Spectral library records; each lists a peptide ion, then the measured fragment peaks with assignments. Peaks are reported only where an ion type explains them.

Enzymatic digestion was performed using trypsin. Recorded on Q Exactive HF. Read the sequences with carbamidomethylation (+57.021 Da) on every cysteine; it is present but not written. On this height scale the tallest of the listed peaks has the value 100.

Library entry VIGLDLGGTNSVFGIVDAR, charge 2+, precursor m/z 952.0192
175.119 63 y1
185.164 70 a2
213.160 38 b2
228.133 29 internal-LGG
246.155 100 y2
270.180 38 b3
286.138 38 internal-GLD
361.181 11 y3
385.207 12 internal-GIVD
399.220 34 internal-IGLD
630.361 34 y6
777.423 46 y7
963.515 23 y9
1077.555 26 y10
1178.601 11 y11
1235.630 39 y12
1292.655 84 y13
1405.730 27 y14
1520.758 34 y15
1690.844 10 y17
Confidence: high, 99%

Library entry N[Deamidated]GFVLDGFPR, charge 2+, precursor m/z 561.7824
86.097 70 L/I immonium
120.081 100 F immonium
145.061 4 a2
158.092 3 y1-NH3
173.056 5 b2
175.119 14 y1
201.122 5 internal-LD-CO
205.097 4 internal-GF
217.134 8 internal-FP-CO
219.149 11 internal-FV-CO
229.118 4 internal-LD
245.129 4 internal-FP
247.144 4 internal-FV
255.145 20 y2-NH3
272.172 9 y2
292.128 14 a3
320.123 24 b3
391.193 6 a4
419.189 3 b4
476.260 43 y4
591.286 21 y5
704.371 40 y6
803.439 16 y7
Confidence: high, 98%